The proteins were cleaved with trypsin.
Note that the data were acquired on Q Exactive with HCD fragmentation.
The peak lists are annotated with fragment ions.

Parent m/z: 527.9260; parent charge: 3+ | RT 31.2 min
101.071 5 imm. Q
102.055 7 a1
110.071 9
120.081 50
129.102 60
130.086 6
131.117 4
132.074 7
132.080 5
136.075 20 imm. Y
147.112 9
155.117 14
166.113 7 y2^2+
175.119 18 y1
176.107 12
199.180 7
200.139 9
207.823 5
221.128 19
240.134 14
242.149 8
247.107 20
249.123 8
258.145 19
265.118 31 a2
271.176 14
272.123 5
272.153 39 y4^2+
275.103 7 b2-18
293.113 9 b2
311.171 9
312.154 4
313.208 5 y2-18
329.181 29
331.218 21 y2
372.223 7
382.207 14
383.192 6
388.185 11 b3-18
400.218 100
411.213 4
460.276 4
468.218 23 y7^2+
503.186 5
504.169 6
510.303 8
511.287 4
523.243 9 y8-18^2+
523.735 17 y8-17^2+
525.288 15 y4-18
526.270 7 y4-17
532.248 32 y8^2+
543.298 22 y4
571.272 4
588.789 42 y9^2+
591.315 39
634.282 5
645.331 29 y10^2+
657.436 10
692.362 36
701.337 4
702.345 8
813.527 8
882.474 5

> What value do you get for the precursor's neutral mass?
The calculation (m/z − 1.00728) × 3 returns 1580.756 Da.

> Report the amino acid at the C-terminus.
R (arginine).

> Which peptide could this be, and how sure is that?
* EYLLQYNDPN(+0.98)RR: firm, 99%